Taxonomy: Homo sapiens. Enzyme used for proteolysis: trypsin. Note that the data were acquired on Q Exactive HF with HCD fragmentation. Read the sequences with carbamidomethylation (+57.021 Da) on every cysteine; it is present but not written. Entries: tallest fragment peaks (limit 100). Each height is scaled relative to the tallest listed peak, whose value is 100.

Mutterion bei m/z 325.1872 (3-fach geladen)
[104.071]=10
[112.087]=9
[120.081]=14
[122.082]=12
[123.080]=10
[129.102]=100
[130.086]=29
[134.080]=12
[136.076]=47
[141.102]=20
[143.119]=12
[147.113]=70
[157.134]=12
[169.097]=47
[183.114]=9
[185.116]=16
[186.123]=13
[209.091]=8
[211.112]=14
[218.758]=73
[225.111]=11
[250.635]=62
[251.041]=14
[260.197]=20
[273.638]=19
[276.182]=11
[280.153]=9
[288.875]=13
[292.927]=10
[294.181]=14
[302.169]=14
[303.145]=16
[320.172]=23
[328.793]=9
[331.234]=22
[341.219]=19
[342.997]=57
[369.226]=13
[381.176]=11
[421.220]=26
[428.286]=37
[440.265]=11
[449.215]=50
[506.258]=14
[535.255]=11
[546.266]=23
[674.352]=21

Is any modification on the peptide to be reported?
Nope.

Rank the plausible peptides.
YREPPALK (99%)

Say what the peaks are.
y1: 147.113
y2: 260.197
y3: 331.234
y4: 428.286
b2: 320.172
b3: 449.215
b3^2+: 225.111
b4: 546.266
b4^2+: 273.638
y1-H2O: 129.102
y1-NH3: 130.086
b2-NH3: 303.145
a3: 421.220
imm(R-NH3): 112.087
imm(Y): 136.076

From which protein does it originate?
La-related protein 4B (LARP4B, Q92615), residues 693 to 700.

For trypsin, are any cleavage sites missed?
The count is 1, after R2.